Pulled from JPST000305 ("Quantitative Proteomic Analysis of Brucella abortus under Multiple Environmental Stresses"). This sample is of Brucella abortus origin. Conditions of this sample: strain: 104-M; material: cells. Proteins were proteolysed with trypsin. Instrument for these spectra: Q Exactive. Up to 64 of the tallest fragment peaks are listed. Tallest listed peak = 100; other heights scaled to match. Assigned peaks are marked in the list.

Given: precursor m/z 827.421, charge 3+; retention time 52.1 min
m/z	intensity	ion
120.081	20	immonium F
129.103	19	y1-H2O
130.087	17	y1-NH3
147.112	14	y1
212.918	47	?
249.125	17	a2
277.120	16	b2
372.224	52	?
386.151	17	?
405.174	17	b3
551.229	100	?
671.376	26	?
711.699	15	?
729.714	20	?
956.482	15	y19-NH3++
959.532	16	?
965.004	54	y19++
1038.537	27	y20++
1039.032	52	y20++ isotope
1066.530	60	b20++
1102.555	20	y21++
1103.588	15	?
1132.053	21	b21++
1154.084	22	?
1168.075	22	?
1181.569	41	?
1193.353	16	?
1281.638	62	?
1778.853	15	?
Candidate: FEQFGTAGHAASIRPIPLSEMAK plus a sodium ion in place of a proton (+21.982 Da), site not determined
Match confidence: 40%